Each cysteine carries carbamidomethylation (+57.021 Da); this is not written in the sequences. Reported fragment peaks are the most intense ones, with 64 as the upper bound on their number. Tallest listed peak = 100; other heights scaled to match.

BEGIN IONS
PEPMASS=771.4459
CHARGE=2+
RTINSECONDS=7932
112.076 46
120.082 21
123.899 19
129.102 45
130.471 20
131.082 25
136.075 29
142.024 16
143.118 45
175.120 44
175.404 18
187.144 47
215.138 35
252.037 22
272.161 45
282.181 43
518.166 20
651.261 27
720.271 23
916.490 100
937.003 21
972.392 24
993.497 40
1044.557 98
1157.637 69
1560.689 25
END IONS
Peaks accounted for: 175.120 (y1 +R), 916.490 (y8), 1044.557 (y10 +GA), 1157.637 (y11 +I), 215.138 (b2 +TI), 272.161 (b3 +G), 187.144 (a2), 120.082 (imm(F))
Sequence: TIGIIGAPFSKGQPR
Chance of being right: 90%
Mods: none | Elemental formula: C70H116N20O19 | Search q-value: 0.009

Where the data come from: The proteins had been digested by trypsin. Data acquired on Q Exactive.